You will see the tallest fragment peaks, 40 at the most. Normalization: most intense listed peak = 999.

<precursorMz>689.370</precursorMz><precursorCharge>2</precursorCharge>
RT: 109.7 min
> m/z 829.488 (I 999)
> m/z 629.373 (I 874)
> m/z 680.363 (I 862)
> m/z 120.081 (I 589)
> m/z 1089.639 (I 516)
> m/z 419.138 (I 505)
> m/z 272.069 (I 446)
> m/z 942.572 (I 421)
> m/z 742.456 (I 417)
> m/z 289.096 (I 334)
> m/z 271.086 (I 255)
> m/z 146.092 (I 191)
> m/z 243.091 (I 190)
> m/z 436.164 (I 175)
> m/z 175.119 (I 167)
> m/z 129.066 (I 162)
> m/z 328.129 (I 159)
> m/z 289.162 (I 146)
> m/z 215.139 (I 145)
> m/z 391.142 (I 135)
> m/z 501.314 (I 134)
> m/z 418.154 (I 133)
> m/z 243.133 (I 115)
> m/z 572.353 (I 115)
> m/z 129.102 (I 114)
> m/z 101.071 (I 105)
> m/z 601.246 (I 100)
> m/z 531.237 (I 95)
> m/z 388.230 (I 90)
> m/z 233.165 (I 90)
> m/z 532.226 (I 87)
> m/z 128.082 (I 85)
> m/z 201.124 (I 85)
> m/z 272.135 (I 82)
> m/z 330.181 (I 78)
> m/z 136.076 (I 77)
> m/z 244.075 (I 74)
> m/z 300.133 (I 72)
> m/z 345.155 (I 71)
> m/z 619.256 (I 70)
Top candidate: QC(+57.02)FLSLGALVNR
Estimated confidence: very strong
Not ruled out: none
Modified residues: carbamidomethylation on C2
Calculated monoisotopic mass: 1376.7235 Da
Matched peaks: y1 = 175.119, y2 = 289.162, y3 = 388.230, y4 = 501.314, y5 = 572.353, y6 = 629.373, y7 = 742.456, y8 = 829.488, y9 = 942.572, y10 = 1089.639, b2 = 289.096, b3 = 436.164, y2-NH3 = 272.135, b2-H2O = 271.086, b2-NH3 = 272.069, b3-H2O = 418.154, b3-NH3 = 419.138, b4-H2O = 531.237, b4-NH3 = 532.226, b5-NH3 = 619.256, a1 = 101.071, p-H2O(2+) = 680.363, int(GA) = 129.066, int(LS) = 201.124, Imm-F = 120.081

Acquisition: Taxonomy: Nematostella vectensis. Protease for the digest: trypsin. Acquisition details: instrument Q Exactive, fragmentation HCD.